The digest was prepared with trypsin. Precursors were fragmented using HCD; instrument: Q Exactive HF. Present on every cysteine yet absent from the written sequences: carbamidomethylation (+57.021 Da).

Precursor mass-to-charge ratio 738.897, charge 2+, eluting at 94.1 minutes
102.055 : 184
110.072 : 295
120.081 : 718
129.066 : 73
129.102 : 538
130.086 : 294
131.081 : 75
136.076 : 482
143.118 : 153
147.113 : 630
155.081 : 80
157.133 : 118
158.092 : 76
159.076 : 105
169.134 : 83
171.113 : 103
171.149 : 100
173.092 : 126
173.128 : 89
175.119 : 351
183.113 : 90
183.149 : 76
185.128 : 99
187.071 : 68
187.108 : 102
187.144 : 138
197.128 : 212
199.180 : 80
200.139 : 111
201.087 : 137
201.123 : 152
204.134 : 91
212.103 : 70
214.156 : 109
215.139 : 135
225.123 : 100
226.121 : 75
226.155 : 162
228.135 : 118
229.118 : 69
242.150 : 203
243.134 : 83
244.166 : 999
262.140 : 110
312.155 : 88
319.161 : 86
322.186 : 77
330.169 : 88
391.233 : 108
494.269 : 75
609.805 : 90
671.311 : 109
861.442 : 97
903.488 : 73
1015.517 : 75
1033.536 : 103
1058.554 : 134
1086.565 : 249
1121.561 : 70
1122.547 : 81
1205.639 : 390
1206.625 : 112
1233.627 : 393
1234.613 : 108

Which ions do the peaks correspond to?
| m/z | ion |
|---|---|
| 102.06 | imm E |
| 120.08 | imm F |
| 129.10 | y1-H2O |
| 130.09 | y1-NH3 |
| 136.08 | imm Y |
| 147.11 | y1 |
| 201.12 | internal LD-CO |
| 214.16 | a2 |
| 225.12 | b2-NH3 |
| 226.16 | y2-H2O |
| 229.12 | internal LD |
| 242.15 | b2 |
| 244.17 | y2 |
| 391.23 | y3 |
| 609.81 | y10-NH3^2+ |
| 1015.52 | b8 |
| 1086.57 | b9 |
| 1122.55 | y9 |
| 1205.64 | a10 |
| 1233.63 | b10 |

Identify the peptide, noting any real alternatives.
IQLDREPYAFPK
Estimated confidence: almost certain

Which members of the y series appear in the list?
y1, y2, y3 and y9.

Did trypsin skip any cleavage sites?
1, C-terminal to R5.

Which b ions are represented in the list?
b2, b8, b9 and b10.